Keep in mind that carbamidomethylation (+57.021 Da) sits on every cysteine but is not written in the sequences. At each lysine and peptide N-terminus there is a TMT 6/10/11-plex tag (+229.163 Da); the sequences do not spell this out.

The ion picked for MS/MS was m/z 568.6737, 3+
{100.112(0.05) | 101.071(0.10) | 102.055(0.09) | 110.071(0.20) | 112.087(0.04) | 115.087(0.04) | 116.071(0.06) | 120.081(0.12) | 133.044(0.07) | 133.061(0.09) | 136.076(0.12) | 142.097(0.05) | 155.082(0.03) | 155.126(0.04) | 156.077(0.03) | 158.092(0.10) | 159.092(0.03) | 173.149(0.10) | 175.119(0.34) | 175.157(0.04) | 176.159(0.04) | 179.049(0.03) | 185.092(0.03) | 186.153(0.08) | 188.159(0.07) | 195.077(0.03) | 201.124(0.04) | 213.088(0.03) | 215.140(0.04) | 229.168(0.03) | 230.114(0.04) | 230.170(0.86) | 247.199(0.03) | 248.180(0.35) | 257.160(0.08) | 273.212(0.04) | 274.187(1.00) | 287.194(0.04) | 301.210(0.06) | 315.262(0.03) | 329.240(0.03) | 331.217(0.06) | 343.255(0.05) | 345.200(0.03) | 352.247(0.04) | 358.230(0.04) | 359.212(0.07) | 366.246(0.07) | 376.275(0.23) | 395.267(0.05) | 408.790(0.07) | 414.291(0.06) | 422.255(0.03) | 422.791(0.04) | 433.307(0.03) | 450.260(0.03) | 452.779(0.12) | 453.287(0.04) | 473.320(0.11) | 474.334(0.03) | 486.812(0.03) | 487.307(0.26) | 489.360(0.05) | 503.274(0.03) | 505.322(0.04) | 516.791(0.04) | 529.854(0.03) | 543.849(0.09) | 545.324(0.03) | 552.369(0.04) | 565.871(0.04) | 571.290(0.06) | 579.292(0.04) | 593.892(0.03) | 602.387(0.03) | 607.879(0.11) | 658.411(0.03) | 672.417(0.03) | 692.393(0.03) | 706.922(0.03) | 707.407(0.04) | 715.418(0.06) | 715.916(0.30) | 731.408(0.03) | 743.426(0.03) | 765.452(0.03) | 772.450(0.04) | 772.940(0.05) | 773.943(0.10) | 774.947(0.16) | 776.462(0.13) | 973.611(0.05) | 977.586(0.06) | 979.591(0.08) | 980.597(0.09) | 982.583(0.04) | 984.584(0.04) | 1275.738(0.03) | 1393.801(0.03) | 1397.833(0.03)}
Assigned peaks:
175.119 y1 +R
274.187 y2 +V
731.408 y6
366.246 b3^2+ +KGS
422.791 b4^2+ +L
973.611 b5 +E
487.307 b5^2+
543.849 b6^2+ +L
607.879 b7^2+ +Q
658.411 b8^2+ +T
715.916 b9^2+ +D
765.452 b10^2+ +V
158.092 y1-NH3
257.160 y2-NH3
707.407 b9-NH3^2+
101.071 immonium Q
102.055 immonium E
112.087 immonium R-NH3
230.170 intact tag
Leading candidate: KGSLELQTDVR
Confidence in the match: very strong
Mods: only the fixed ones; Explained intensity: 44%; Observed mass: 1702.999 Da; Specificity: one end was not made by the enzyme; Order not shown by the fragments: K1-S3

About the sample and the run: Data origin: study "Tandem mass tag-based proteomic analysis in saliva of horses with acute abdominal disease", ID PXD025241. Species of origin: Equus caballus. The protease here was trypsin. Note that the instrument was Q Exactive Plus.